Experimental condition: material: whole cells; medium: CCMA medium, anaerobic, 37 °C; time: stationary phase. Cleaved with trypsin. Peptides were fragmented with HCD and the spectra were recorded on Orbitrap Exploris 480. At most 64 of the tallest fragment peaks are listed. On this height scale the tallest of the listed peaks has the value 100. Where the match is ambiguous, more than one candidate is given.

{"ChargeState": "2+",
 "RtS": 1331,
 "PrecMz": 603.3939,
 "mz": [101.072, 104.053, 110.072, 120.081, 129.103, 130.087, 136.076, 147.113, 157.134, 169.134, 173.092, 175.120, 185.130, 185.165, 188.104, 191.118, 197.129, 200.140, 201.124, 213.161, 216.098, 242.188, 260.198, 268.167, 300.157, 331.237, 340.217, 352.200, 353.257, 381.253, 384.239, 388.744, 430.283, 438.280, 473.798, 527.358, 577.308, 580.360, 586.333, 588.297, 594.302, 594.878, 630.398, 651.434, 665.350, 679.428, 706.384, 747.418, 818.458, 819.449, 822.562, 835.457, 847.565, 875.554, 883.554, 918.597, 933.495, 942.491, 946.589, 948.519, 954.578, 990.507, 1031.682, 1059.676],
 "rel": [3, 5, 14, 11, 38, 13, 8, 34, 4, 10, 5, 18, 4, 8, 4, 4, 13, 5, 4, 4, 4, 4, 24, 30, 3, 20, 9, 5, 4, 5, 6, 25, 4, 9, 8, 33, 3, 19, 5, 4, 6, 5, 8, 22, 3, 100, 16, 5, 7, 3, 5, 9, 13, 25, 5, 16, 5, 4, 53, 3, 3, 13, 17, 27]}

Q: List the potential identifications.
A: RAGVPVVPVALK
Probability correct: 99%
Competing matches: n/a

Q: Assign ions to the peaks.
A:
- b7+, 679.428
- b10+, 946.589
- y1-H2O+, 129.103
- y1+, 147.113
- y5+, 527.358
- internal-PVA, 268.167
- b11+, 1059.676
- b9+, 875.554
- b8++, 388.744
- y2+, 260.198
- a7+, 651.434
- y3+, 331.237
- b6+, 580.360
- a11+, 1031.682
- a10+, 918.597
- y1-NH3+, 130.087
- internal-VP, 197.129
- internal-VP-CO, 169.134
- b9++, 438.280
- b7++, 340.217
- b10++, 473.798
- b4+, 384.239
- p-NH3++, 594.878
- internal-PVAL, 381.253
- internal-AL-CO, 157.134
- internal-AL, 185.130
- y2-H2O+, 242.188

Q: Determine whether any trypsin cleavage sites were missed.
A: The sequence shows 1: after R1.